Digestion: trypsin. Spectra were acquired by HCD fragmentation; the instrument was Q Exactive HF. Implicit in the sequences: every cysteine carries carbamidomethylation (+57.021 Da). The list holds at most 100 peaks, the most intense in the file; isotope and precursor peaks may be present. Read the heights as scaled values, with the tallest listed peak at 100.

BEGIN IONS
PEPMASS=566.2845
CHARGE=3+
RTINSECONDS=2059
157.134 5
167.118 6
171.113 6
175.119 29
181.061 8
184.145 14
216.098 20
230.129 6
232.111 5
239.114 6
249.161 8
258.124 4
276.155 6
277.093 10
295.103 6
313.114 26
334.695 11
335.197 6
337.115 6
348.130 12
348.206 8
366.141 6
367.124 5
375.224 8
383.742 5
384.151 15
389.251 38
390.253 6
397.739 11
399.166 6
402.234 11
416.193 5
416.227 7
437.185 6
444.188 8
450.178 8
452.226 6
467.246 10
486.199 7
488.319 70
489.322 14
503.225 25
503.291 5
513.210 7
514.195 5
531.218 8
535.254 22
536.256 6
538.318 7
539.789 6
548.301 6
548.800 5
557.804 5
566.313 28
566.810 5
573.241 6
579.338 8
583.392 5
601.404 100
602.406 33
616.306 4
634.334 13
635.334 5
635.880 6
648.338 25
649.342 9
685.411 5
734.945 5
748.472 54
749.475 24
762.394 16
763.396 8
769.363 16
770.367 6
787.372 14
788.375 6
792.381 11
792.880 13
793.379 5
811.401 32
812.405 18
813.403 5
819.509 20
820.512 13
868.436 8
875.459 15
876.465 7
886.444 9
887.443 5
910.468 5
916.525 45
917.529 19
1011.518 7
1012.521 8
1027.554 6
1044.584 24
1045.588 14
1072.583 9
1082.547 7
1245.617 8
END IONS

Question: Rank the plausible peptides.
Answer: LGSGHYATVYLCVEK
Probability correct: 0.99

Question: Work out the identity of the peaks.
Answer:
171.113 b2
276.155 y2
375.224 y3
452.226 b5
535.254 y4
536.256 y4 iso1
648.338 y5
649.342 y5 iso1
769.363 b8-H2O
770.367 b8-H2O iso1
787.372 b8
788.375 b8 iso1
792.381 y14 2+
792.880 y14 2+ iso1
793.379 y14 2+ iso2
811.401 y6
812.405 y6 iso1
813.403 y6 iso2
868.436 b9-H2O
886.444 b9
887.443 b9 iso1
910.468 y7
1011.518 y8
1012.521 y8 iso1
1082.547 y9
1245.617 y10